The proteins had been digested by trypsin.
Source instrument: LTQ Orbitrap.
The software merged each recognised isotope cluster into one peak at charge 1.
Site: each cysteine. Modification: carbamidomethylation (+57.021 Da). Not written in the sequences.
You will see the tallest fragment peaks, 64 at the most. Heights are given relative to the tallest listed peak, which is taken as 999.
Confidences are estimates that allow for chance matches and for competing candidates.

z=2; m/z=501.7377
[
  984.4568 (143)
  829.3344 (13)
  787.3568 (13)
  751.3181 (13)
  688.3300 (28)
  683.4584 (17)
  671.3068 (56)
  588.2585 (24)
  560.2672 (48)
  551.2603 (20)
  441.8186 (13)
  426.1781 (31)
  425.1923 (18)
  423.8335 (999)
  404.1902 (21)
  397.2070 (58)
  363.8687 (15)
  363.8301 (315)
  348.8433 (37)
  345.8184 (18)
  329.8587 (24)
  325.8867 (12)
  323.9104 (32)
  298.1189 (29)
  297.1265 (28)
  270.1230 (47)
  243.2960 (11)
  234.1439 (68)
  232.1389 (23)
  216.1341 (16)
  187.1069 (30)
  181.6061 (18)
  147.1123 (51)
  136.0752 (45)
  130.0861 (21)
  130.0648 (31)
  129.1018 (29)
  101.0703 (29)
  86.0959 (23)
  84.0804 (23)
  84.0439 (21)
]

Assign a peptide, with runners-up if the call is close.
QWQYYSK (confidence 0.99)

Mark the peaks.
  234.14 y2
  397.21 y3
  671.31 y5-NH3
  147.11 y1
  560.27 y4
  136.08 imm Y
  426.18 b3-NH3
  101.07 a1
  298.12 b2-NH3
  129.10 y1-H2O
  688.33 y5
  588.26 b4-H2O
  84.08 imm K-NH3
  84.04 imm Q-NH3
  130.09 y1-NH3
  425.19 b3-H2O
  216.13 y2-H2O
  751.32 b5-H2O

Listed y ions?
y1, y2, y3, y4 and y5.

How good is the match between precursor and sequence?
Calculation gives m/z 501.7376, hence an error of +0.2 ppm.

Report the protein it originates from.
Oligopeptide/dipeptide ABC transporter, periplasmic peptide-binding protein, putative (TDE_0985, Q73P15), residues 513 to 519.